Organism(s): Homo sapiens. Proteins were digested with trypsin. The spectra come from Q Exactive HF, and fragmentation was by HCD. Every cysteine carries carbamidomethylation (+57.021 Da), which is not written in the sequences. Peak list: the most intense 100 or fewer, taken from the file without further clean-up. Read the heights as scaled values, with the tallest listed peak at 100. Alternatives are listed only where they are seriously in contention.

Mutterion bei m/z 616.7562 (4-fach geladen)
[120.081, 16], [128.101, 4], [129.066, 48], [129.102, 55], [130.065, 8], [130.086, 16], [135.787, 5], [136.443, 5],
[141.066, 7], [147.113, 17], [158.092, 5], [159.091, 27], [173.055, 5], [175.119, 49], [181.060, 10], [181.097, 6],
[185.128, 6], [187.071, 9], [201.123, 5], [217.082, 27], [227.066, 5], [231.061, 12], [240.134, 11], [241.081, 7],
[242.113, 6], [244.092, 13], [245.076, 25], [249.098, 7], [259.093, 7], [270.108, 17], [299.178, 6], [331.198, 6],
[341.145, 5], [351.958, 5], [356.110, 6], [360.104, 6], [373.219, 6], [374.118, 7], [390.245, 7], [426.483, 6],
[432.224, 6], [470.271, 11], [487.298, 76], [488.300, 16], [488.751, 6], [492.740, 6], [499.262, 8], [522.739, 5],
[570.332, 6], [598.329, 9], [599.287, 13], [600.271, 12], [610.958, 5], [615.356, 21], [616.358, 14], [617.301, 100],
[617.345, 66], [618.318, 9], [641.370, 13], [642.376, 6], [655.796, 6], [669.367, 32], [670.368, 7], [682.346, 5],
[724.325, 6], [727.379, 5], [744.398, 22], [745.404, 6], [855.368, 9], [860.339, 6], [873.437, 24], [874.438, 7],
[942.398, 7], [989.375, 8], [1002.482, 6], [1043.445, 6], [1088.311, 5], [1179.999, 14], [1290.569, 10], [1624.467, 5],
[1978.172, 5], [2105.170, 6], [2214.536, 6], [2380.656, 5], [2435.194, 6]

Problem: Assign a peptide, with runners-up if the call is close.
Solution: GADEDDEKEWGDDEEEQPSKR (prob. 0.99)

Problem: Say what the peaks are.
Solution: 487.30 y4; 175.12 y1; 129.07 b2; 159.09 imm(W); 873.44 y7; 744.40 y6; 488.30 y4 isotope; 244.09 b3; 470.27 y4-NH3; 598.33 y5-NH3; 989.38 b9; 390.25 y3; 374.12 internal-DEE; 874.44 y7 isotope; 299.18 y5-H2O^2+; 373.22 y3-NH3; 356.11 internal-DEE-H2O; 492.74 y8-H2O^2+; 1002.48 y8; 360.10 internal-DED; 745.40 y6 isotope; 727.38 y6-NH3; 158.09 y1-NH3

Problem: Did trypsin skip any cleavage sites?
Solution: Missed cleavages: 2; C-terminal to K8 and K20.

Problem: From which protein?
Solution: Spliceosome associated factor 3, U4/U6 recycling protein (SART3, Q15020), residues 624 to 644.

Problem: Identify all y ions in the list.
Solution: y1, y3, y4, y6, y7 and y8.